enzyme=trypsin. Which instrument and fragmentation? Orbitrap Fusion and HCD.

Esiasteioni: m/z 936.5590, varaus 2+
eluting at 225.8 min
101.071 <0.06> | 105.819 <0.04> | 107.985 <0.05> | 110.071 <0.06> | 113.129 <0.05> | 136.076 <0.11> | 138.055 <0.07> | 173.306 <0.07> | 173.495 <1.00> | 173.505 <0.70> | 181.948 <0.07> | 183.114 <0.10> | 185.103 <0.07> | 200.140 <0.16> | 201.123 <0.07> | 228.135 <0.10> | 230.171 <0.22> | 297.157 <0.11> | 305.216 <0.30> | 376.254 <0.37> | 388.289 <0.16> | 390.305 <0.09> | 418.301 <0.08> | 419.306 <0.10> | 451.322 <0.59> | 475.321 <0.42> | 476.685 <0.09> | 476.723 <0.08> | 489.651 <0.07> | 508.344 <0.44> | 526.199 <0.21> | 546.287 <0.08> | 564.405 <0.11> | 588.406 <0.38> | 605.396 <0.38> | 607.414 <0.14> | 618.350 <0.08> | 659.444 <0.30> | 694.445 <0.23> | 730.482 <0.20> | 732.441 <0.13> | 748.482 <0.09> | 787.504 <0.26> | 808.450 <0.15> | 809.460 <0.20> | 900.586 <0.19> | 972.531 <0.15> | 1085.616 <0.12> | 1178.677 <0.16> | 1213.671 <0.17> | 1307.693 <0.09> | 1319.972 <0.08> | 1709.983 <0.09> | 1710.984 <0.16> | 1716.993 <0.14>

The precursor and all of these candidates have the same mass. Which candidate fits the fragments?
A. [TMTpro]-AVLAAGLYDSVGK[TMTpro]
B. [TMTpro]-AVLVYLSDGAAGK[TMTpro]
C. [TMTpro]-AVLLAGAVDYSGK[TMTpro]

Option A, [TMTpro]-AVLAAGLYDSVGK[TMTpro].

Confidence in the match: 99%
Marked peaks: y1 +K[TMTpro] = 451.322, y2 +G = 508.344, y3 +V = 607.414, y4 +S = 694.445, y6 +YD = 972.531, y7 +L = 1085.616, y9 +AG = 1213.671, b1 +[TMTpro]-A = 376.254, b2 +V = 475.321, b3 +L = 588.406, b4 +A = 659.444, b5 +A = 730.482, b6 +G = 787.504, b7 +L = 900.586, b9 +YD = 1178.677, Imm-Y = 136.076, cleaved tag = 305.216